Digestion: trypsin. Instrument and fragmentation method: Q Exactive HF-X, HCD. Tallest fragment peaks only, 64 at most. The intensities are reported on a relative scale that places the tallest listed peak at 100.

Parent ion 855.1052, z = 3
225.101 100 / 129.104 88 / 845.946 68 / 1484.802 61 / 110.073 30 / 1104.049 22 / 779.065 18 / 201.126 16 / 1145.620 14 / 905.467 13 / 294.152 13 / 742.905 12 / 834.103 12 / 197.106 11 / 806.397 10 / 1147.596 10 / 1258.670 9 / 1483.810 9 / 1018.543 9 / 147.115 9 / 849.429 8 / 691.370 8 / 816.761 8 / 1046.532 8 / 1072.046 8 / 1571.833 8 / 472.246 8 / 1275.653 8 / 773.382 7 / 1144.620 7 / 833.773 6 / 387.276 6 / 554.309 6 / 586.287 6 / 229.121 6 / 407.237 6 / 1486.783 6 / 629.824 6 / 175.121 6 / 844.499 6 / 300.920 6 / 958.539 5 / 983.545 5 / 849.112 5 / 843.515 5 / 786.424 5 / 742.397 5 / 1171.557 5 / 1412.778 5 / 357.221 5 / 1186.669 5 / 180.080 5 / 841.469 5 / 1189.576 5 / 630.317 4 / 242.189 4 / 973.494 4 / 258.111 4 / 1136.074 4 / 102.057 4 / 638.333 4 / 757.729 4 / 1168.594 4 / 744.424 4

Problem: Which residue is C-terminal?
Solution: K = lysine.

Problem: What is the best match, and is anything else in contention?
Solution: DLKN(+0.98)GTLTEESVQEIVDHFIM(+15.99)K [99%]

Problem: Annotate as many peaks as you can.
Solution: y(1)-H2O = 129.104, imm. H = 110.073, y(19)++ = 1104.049, y(20)+++ = 779.065, a(2) = 201.126, y(7) = 905.467, y(2) = 294.152, precursor-CH4SO+++ isotope = 834.103, y(6) = 806.397, y(9) = 1147.596, y(8) = 1018.543, y(1) = 147.115, precursor-NH3+++ = 849.429, y(5) = 691.370, y(21)+++ = 816.761, y(18)++ = 1046.532, y(19)-CH4SO++ = 1072.046, b(4) = 472.246, y(10) = 1275.653, b(14)++ = 773.382, precursor-CH4SO+++ = 833.773, y(4) = 554.309, b(11)-H2O++ = 586.287, b(2) = 229.121, y(3) = 407.237, y(10)-NH3++ = 629.824, y(6)-CH4SO = 742.397, b(11)-H2O = 1171.557, b(3) = 357.221, y(7)-CH4SO = 841.469, b(11) = 1189.576, b(6) = 630.317, b(9) = 973.494, imm. E = 102.057, y(10)++ = 638.333